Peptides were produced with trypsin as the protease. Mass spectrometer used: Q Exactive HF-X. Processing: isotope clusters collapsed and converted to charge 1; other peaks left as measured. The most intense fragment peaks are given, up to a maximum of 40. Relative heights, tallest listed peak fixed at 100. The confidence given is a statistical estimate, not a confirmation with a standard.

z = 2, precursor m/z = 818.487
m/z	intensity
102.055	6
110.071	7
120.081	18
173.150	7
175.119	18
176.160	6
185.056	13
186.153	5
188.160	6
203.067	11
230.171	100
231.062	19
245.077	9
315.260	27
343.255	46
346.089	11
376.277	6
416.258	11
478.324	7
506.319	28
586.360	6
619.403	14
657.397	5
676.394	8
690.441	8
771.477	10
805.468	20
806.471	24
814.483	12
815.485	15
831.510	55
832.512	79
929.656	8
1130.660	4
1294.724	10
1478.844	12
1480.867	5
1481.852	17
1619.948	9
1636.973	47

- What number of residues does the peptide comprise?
  10 residues long.

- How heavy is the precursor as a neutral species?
  A neutral mass of 1634.959 Da follows from (m/z − 1.00728) × 2.

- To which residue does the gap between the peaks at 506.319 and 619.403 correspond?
  The peaks are 113.084 apart, matching leucine or isoleucine (L/I) with residue mass 113.084.

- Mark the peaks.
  {"175.119": "y1", "831.510": "y5", "416.258": "y5^2", "1130.660": "y8", "343.255": "b1", "506.319": "b2", "619.403": "b3", "690.441": "b4", "805.468": "b5", "814.483": "y5-NH3", "315.260": "a1", "478.324": "a2", "586.360": "internal-PMK(+229.16)", "657.397": "internal-PMK(+229.16)A", "230.171": "cleaved tag"}

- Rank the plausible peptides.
  (+229.16)-LYLADPMK(+229.16)AR (prob. 99%)

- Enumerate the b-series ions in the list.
  b1, b2, b3, b4 and b5.